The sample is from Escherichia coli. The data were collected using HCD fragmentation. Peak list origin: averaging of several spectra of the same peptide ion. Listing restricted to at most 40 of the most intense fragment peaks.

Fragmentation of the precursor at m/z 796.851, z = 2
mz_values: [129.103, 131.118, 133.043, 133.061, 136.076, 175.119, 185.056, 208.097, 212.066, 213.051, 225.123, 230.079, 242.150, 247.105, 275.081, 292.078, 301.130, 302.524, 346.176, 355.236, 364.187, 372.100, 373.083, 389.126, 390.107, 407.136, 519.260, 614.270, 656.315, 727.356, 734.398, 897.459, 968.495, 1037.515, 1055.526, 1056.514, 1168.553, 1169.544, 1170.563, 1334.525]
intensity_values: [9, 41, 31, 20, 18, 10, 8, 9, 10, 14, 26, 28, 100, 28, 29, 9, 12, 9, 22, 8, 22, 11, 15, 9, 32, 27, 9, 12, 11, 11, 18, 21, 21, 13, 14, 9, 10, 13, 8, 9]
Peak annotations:
y(1) +N	133.06
y(2) +N	247.11
y(3) +C[+57.0215]	407.14
b(2) +LQ	242.15
b(3) +I	355.24
b(6) +NQH	734.40
b(7) +Y	897.46
b(8) +A	968.50
b(9) +S	1055.53
y(2)-NH3	230.08
y(3)-H2O	389.13
y(3)-NH3	390.11
y(11)-NH3	1334.53
b(2)-NH3	225.12
b(9)-H2O	1037.52
b(9)-H2O^2	519.26
b(10)-H2O	1168.55
b(10)-NH3	1169.54
C[+57.0215]N internal	275.08
MC[+57.0215] internal	292.08
HY internal	301.13
Imm-C(cam)	133.04
Imm-Y	136.08
b(9) 13C	1056.51
b(10)-NH3 13C	1170.56
Likeliest peptide: LQINQHYASMC[+57.0215]NN (high)
Modified residues: carbamidomethylation on C11
Chemical formula: C65H101N21O22S2
Calculated mass: 1591.6871 Da
Matched intensity: 71%
Cleavages seen: 9 of 12
Protein: RNA polymerase sigma-54 factor (rpoN, P24255)
Position in protein: 297-309
Order not fixed by the main ion series: L1-Q2, N4-H6